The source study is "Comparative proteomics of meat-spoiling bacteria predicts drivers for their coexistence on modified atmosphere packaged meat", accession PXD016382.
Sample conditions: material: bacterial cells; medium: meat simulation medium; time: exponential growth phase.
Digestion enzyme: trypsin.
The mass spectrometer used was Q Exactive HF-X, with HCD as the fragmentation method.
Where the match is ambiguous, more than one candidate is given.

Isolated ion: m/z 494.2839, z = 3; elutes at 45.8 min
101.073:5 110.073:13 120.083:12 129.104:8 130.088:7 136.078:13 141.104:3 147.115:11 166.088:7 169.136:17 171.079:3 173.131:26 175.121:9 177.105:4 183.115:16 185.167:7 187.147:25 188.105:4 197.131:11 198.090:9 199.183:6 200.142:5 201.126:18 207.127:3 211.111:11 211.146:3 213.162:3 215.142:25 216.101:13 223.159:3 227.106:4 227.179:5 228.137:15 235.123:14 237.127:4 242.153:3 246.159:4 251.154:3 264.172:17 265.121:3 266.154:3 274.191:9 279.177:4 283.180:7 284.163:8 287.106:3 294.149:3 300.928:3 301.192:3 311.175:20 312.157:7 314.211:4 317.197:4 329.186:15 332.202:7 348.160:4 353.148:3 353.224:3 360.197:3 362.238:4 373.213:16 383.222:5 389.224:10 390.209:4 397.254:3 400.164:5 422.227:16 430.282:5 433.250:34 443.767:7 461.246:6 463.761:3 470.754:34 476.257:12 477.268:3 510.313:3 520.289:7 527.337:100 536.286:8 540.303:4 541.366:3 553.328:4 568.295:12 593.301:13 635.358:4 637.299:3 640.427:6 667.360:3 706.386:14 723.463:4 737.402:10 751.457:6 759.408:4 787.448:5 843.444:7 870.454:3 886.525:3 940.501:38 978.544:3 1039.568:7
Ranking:
* LNTIVPHIGYPEK (confident, 99%)
Modified residues: none
Molecular formula: C69H109N17O19
Theoretical neutral mass: 1479.8086 Da
Error: +14.4 ppm
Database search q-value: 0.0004
Residues whose order the peaks leave open: L1-N2, G9-Y10, P11-E12
Fragment assignments:
* 110.073 = imm. H
* 129.104 = y1-H2O
* 130.088 = y1-NH3
* 136.078 = imm. Y
* 147.115 = y1
* 200.142 = a2
* 211.111 = b2-NH3
* 228.137 = b2
* 301.192 = a3
* 311.175 = b3-H2O
* 312.157 = b3-NH3
* 314.211 = int TIV
* 329.186 = b3
* 373.213 = y3
* 422.227 = y7(2+)
* 470.754 = y8(2+)
* 520.289 = y9(2+)
* 568.295 = int PHIGY
* 593.301 = y5
* 706.386 = y6
* 843.444 = y7
* 940.501 = y8
* 1039.568 = y9